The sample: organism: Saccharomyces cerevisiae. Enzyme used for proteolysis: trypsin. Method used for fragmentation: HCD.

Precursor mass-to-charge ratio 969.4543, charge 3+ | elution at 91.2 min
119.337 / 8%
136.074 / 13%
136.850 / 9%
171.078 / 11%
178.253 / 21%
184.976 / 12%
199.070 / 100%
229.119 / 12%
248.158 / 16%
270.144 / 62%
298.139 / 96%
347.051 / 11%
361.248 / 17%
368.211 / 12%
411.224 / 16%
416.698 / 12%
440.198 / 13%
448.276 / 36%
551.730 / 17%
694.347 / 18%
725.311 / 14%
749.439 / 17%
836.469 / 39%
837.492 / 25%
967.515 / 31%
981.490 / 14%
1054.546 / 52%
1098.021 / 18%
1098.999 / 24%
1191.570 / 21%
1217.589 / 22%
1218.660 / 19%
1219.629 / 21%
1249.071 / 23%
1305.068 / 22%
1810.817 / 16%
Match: (+26.02)-DGVLDSVTDQDSKDSTYSMSSTLSLTK [40%]
Observed mass: 2905.341 Da
Ion assignments:
* 248.158 = y2
* 361.248 = y3
* 448.276 = y4
* 749.439 = y7
* 836.469 = y8
* 967.515 = y9
* 1054.546 = y10
* 1217.589 = y11
* 1098.021 = y20++
* 199.070 = b2
* 298.139 = b3
* 411.224 = b4
* 694.347 = b7-H2O
* 171.078 = a2
* 270.144 = a3
* 229.119 = int(LD)
* 136.074 = imm Y